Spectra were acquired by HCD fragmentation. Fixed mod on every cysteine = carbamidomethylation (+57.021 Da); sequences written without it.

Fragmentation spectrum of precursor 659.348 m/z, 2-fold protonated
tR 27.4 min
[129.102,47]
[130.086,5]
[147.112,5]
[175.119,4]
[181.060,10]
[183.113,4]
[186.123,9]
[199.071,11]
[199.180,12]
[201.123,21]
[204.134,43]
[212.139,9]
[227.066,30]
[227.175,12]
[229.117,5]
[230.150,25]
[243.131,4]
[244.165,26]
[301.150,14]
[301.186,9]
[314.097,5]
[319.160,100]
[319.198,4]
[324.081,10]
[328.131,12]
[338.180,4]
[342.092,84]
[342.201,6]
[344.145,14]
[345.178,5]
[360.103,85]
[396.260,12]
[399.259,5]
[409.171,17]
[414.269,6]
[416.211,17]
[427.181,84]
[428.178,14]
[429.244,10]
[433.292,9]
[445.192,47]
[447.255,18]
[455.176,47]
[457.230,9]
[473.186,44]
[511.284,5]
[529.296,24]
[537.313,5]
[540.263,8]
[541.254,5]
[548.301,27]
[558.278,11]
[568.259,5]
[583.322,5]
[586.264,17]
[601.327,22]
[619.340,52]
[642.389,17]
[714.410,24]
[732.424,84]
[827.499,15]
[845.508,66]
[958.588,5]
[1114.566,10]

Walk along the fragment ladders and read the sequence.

The neutral mass of the precursor (m/z 659.348, 2+) is 1316.681 Da.

Reading the y ions from the C-terminus, with water plus a proton (19.018) as the start:
y1 147.112: +128.094 = K
y2 204.134: +57.022 = G
y3 319.160: +115.026 = a mass that would fit D
y4 447.255: +128.095 = K
y5 548.301: +101.046 = T
y6 619.340: +71.039 = A
y7 732.424: +113.084 = L/I
y8 845.508: +113.084 = L/I
y9 958.588: +113.080 = L/I
MH+ exceeds the last y ion by 359.10, corresponding to a gap of unknown composition

b series, N-terminal residue first, counted from a proton (1.007):
b(n) 360.103: +359.096 = a gap of unknown composition
b(n) 473.186: +113.083 = L/I
b(n) 1114.566: +641.380 = a gap of unknown composition
What remains between the final b ion and the whole peptide (MH+, less water)? 185.11 = a gap (could be G + K, in either order)

So far the sequence reads (359.096 Da)LLLATK(115.026 Da)GK, with masses in place of the unread parts. I and L are not distinguished.

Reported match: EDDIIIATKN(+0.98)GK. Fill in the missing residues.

359.096: EDD, 359.096 by calculation
115.026: N(+0.98), 115.027 by calculation
Peptide mass: 1316.682 Da (calculated).

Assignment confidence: 0.99
What each peak is: 147.11 -> y1, 204.13 -> y2, 319.16 -> y3, 447.26 -> y4, 548.30 -> y5, 619.34 -> y6, 732.42 -> y7, 845.51 -> y8, 958.59 -> y9, 537.31 -> y10 2+, 360.10 -> b3, 473.19 -> b4, 1114.57 -> b10, 129.10 -> y1-H2O, 130.09 -> y1-NH3, 186.12 -> y2-H2O, 301.15 -> y3-H2O, 429.24 -> y4-H2O, 601.33 -> y6-H2O, 714.41 -> y7-H2O, 827.50 -> y8-H2O, 227.07 -> b2-H2O, 342.09 -> b3-H2O, 455.18 -> b4-H2O, 568.26 -> b5-H2O, 445.19 -> a4, 199.18 -> int. II-CO, 201.12 -> int. DI-CO, 212.14 -> int. TK-H2O, 227.18 -> int. II, 229.12 -> int. DI, 230.15 -> int. TK, 301.19 -> int. ATK, 342.20 -> int. DII, 344.15 -> int. DDI, 345.18 -> int. TKN(+0.98), 399.26 -> int. IIAT, 414.27 -> int. IATK, 416.21 -> int. ATKN(+0.98), 457.23 -> int. DDII